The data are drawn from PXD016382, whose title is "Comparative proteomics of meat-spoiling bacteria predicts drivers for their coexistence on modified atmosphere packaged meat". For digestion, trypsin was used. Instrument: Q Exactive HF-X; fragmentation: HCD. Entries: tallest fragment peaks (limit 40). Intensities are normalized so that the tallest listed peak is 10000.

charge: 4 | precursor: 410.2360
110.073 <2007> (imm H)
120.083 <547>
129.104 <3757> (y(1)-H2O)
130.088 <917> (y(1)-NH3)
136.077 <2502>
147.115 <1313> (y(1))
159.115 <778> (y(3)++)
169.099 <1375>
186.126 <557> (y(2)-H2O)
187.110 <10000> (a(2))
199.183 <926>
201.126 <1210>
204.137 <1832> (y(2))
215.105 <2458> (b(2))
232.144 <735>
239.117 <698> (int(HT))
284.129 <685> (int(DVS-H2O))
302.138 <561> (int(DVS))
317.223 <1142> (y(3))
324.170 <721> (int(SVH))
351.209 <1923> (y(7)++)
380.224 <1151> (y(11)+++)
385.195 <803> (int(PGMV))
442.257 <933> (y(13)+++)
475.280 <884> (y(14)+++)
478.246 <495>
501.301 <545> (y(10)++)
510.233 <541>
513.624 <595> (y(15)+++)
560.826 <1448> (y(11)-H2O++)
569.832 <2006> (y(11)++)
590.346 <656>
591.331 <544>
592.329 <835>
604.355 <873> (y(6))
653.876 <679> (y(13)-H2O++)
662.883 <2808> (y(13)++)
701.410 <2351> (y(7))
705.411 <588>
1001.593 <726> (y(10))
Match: VDVSVHTAKPGMVIGK - confident, 99%
Theoretical neutral mass: 1636.8971 Da
Mass error: +10.9 ppm
Backbone bonds with an ion: 10 of 15
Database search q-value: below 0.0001
Species: Leuconostoc gelidum
Neutral mass: 1636.915 Da
Stretches of unproven order: S4-V5, T7-K9, G11-V13